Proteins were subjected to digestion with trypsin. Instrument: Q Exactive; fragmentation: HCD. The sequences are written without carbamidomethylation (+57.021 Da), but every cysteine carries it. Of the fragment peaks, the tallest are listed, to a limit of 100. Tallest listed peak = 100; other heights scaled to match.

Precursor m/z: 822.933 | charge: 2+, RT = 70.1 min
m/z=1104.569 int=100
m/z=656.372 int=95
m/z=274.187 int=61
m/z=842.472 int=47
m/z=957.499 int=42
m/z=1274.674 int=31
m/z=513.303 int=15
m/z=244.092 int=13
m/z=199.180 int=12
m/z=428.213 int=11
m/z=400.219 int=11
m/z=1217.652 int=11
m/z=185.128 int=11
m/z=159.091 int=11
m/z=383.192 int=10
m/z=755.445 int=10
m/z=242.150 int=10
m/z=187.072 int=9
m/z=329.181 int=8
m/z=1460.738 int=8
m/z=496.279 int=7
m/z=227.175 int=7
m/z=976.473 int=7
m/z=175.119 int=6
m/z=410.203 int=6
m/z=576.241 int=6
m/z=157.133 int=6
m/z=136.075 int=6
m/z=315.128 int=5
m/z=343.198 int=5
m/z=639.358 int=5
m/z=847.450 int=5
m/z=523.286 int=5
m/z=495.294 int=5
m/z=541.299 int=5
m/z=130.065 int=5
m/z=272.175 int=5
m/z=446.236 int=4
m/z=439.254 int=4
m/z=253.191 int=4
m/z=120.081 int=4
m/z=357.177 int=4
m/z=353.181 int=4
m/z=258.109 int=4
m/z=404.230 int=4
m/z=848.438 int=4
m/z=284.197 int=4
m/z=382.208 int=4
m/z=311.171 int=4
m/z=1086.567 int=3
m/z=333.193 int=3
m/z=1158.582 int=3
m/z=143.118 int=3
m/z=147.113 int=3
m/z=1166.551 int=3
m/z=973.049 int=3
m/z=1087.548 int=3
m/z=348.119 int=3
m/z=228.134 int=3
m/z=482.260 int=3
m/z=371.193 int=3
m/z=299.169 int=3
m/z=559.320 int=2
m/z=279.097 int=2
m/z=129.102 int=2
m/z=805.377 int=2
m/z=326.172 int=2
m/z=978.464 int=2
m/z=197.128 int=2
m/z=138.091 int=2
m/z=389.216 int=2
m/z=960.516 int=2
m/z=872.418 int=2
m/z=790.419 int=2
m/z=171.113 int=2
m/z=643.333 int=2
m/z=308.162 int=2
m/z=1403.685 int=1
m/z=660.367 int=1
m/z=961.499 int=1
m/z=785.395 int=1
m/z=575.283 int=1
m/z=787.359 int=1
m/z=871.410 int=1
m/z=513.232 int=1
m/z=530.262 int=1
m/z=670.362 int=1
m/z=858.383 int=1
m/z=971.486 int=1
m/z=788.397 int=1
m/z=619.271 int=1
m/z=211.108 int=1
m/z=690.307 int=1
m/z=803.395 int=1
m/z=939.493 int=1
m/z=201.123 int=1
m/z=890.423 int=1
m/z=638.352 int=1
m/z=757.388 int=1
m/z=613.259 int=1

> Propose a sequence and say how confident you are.
LAGEGIFDSVPIGDVR
Match probability: 0.99
Alternative assignments: n/a

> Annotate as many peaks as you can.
{"1104.569": "y10", "656.372": "y6", "274.187": "y2", "842.472": "y8", "957.499": "y9", "1274.674": "y12", "513.303": "a6", "244.092": "GEG internal", "428.213": "b5", "400.219": "a5", "1217.652": "y11", "185.128": "b2", "383.192": "PIGD internal", "755.445": "y7", "242.150": "b3", "187.072": "GE internal", "1460.738": "y14", "175.119": "y1", "410.203": "b5-H2O", "157.133": "a2", "315.128": "AGEG internal", "343.198": "a4", "523.286": "b6-H2O", "541.299": "b6", "446.236": "y4", "120.081": "imm(F)", "357.177": "GEGI internal", "353.181": "b4-H2O", "258.109": "AGE internal", "143.118": "GI-CO internal", "1087.548": "y10-NH3", "482.260": "PIGDV internal", "371.193": "b4", "559.320": "y5", "197.128": "VP internal", "389.216": "y3", "872.418": "b9-H2O", "171.113": "GI internal", "670.362": "b7-H2O", "971.486": "b10-H2O", "803.395": "b8", "939.493": "y9-H2O", "890.423": "b9", "757.388": "y15-H2O^2+"}

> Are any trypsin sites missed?
No, none.

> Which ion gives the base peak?
m/z 1104.569 is identified as y10, representing the last 10 residues (FDSVPIGDVR), charge 1+.